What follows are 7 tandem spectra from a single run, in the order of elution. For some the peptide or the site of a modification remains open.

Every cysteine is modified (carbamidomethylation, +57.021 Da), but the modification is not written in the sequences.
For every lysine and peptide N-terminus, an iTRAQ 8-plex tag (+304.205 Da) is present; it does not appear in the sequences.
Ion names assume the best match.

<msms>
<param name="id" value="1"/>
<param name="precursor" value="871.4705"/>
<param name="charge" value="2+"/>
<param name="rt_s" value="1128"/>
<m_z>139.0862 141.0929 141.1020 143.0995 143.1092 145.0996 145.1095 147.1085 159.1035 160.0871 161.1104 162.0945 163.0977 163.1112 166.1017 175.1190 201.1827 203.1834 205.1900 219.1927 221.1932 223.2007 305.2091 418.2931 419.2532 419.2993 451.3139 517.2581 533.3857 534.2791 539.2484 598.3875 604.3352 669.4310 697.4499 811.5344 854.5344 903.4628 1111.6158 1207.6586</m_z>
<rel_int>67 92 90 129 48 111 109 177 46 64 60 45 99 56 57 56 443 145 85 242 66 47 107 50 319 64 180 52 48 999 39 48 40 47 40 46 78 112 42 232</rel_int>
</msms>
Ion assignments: 305.2091 whole tag; 419.2532 b1; 451.3139 y1; 517.2581 b2-NH3; 534.2791 b2; 539.2484 int. PPAGSE; 598.3875 y2; 604.3352 y9^2; 669.4310 y3; 1207.6586 y9
Possible peptides:
  NDPPAGSEAFK isolated at M+1 (prob. 0.99)
Calculated monoisotopic mass: 1739.9304 Da; Explained intensity: 42%; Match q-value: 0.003

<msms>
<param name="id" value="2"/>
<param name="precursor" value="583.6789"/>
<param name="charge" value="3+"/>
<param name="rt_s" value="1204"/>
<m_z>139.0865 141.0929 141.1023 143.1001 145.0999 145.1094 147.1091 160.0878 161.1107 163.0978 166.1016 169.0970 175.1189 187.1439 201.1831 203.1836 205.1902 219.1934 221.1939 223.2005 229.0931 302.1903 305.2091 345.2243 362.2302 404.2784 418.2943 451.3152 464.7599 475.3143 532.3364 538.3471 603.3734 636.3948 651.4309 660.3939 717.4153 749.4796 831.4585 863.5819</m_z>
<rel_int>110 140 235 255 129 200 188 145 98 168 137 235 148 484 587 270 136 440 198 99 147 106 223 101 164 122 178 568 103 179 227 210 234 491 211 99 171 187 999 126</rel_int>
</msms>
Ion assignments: 229.0931 int. GGN; 305.2091 whole tag; 362.2302 b1; 451.3152 y1; 475.3143 b2; 532.3364 b3; 603.3734 b4; 636.3948 y3; 660.3939 b5; 717.4153 b6; 749.4796 y4; 831.4585 b7
Possible peptides:
  GLGAGGNPAIGQK isolated at M+1 (prob. 0.99)
Calculated monoisotopic mass: 1747.0202 Da; Explained intensity: 40%; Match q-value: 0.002

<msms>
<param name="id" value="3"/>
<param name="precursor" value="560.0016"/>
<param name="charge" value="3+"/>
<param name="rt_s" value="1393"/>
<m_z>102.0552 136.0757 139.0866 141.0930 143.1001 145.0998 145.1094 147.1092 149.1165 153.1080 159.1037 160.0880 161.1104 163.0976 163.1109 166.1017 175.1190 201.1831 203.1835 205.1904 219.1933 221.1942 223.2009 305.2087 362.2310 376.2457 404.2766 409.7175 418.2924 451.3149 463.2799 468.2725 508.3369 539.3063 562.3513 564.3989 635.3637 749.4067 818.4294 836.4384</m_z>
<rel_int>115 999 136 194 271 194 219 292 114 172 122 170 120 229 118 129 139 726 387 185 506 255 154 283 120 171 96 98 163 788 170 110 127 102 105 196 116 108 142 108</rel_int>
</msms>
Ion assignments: 136.0757 imm. Y; 305.2087 whole tag; 362.2310 b1; 451.3149 y1; 463.2799 b2; 564.3989 y2; 635.3637 b4; 749.4067 b5; 818.4294 b6-H2O; 836.4384 b6
Possible peptides:
  GTTANSYLIK isolated at M+2 (prob. 0.99)
Calculated monoisotopic mass: 1674.9766 Da; Explained intensity: 34%; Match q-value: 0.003

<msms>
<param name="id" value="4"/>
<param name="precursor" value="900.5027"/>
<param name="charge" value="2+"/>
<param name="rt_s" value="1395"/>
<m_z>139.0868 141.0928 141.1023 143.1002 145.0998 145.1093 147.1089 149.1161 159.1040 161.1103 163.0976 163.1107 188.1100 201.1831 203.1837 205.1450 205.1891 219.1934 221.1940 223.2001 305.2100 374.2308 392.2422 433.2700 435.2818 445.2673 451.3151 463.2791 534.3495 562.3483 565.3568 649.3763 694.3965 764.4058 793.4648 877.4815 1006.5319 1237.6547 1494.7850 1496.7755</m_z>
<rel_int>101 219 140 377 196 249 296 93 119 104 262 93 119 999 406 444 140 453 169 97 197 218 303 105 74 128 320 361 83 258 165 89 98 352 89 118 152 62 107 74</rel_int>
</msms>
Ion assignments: 305.2100 whole tag; 392.2422 b1; 435.2818 a2; 445.2673 b2-H2O; 451.3151 y1; 463.2791 b2; 534.3495 a3; 562.3483 b3; 565.3568 y2; 649.3763 b4; 694.3965 y3; 764.4058 b5; 793.4648 y4; 877.4815 b6; 1006.5319 b7; 1237.6547 y8
Possible peptides:
  SAVSDLEVENK isolated at M+1 (prob. 0.99)
Calculated monoisotopic mass: 1797.9934 Da; Explained intensity: 34%; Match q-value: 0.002

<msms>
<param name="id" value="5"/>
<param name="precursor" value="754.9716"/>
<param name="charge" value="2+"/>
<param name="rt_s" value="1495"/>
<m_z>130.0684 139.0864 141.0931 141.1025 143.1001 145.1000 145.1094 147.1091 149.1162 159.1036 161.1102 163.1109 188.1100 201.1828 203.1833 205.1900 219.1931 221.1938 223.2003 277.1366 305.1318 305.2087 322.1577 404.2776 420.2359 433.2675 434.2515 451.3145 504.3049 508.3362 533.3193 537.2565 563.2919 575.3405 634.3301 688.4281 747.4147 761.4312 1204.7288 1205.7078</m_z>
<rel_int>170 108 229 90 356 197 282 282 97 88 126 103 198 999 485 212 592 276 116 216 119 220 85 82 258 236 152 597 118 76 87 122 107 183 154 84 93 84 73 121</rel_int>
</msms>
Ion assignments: 305.2087 whole tag; 433.2675 b1; 451.3145 y1; 504.3049 b2; 508.3362 y2; 575.3405 b3; 688.4281 b4
Possible peptides:
  QAAIQAIGK isolated at M+1 (prob. 0.98)
Calculated monoisotopic mass: 1506.9343 Da; Explained intensity: 18%; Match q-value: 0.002

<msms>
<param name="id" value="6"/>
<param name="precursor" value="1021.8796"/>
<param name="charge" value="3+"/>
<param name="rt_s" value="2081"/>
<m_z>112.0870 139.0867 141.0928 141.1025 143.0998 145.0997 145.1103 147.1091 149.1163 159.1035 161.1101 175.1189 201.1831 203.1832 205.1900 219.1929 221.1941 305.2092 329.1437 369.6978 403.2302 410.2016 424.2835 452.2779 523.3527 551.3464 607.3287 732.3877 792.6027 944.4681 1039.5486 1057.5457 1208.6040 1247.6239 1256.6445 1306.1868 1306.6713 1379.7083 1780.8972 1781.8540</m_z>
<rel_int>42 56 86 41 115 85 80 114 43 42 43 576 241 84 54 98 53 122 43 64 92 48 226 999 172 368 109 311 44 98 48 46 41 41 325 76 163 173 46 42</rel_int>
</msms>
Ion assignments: 112.0870 imm. R-NH3; 175.1189 y1; 329.1437 int. PSGS; 403.2302 y3; 424.2835 a1; 452.2779 b1; 523.3527 a2; 551.3464 b2; 607.3287 y10^2; 732.3877 y6; 944.4681 y8; 1039.5486 y9-H2O; 1057.5457 y9; 1247.6239 y23-H2O^2; 1256.6445 y23^2; 1306.1868 y24^2
Possible peptides:
  FVPSGSVITSQQQADRLPDVTEIDR isolated at M+1 (prob. 0.85)
  none of these (prob. 0.15)
Calculated monoisotopic mass: 3061.5987 Da; Explained intensity: 64%; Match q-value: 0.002

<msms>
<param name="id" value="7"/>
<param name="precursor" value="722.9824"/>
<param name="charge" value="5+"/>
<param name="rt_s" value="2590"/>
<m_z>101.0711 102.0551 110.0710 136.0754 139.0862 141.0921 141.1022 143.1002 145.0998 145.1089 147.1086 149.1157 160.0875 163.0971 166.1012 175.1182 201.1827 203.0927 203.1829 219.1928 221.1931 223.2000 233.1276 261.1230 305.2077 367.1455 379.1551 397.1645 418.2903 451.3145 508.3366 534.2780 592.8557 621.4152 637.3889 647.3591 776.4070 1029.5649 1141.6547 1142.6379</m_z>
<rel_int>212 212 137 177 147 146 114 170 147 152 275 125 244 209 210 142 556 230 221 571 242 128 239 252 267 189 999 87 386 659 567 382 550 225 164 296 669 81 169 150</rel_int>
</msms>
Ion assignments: 102.0551 imm. E; 110.0710 imm. H; 136.0754 imm. Y; 305.2077 whole tag; 451.3145 y1; 508.3366 y2; 534.2780 b2; 621.4152 y3; 647.3591 b3; 776.4070 b4
Possible peptides:
  DNLELGSAGNGIDGSHILSPMPYLMTLGK isolated at M+2 (prob. 0.30)
  DNLELGSAGN[Deamidated]GIDGSHILSPMPYLMTLGK isolated at M+1 (prob. 0.25)
  none of these (prob. 0.45)
The 1 Da shift has two readings: isotope or deamidation.

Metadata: Source organism: Microcystis aeruginosa. Conditions of this sample: strain: FACHB-905; material: cells; medium: BG-11 with varied phosphorus; time: 7 days; mixed conditions: phosphorus 5.4 mg/L (2 replicates), 0.054 mg/L (3 replicates), 0 mg/L (3 replicates); fraction: SCX fraction 7. enzyme=trypsin. MS instrument: Q Exactive HF | fragmentation: HCD.